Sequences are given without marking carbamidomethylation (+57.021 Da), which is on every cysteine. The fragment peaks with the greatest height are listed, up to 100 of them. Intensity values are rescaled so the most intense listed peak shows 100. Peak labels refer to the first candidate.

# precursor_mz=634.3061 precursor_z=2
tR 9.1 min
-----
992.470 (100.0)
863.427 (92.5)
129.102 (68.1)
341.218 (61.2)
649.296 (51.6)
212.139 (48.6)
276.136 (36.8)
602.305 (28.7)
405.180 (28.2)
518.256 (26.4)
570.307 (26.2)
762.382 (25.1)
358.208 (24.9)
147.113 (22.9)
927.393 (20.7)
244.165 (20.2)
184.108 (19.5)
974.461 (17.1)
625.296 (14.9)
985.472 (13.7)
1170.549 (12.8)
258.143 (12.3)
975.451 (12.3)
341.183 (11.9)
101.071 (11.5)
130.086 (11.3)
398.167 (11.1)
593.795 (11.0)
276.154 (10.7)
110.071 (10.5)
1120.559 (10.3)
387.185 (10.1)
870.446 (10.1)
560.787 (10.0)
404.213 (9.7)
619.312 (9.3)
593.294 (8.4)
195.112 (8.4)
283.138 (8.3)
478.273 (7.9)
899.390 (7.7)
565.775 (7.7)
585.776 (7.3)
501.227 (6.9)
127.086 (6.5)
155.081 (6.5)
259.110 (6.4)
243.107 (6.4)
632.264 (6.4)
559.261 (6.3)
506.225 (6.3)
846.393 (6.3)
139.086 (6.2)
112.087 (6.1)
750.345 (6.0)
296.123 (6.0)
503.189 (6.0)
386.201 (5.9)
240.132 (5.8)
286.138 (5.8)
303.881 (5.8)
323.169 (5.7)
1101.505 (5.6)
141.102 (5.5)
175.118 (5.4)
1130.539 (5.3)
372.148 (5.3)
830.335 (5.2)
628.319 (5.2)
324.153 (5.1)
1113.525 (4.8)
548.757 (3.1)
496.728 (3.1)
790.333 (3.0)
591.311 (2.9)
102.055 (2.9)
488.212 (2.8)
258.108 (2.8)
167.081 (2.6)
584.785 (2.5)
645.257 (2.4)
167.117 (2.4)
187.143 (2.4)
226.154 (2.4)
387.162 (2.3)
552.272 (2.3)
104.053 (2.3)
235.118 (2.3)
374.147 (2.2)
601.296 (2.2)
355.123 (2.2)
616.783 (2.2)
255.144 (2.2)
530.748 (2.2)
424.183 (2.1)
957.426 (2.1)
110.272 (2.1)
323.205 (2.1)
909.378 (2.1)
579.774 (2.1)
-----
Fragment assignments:
  104.053 imm M
  112.087 imm R-NH3
  175.118 y1
  386.201 y3-NH3
  387.162 b3-H2O
  405.180 b3
  501.227 y4-NH3
  518.256 b4
  530.748 y9-NH3^2
  591.311 a5
  601.296 b5-H2O
  619.312 b5
  625.296 parent-H2O^2
  632.264 y5-NH3
  649.296 y5
  750.345 b6
  846.393 y7-NH3
  863.427 y7
Shortlist:
- W(+3.99)VDLTMDDIR	tentative, 45%
- anything else	tentative, 55%
Precursor neutral mass: 1266.598 Da

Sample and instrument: The sample comes from Homo sapiens. Conditions of this sample: material: right atrium biopsy; clinical group: mitral valve regurgitation; fraction: 8. Digest: trypsin. Fragmentation by HCD; spectra measured on Q Exactive.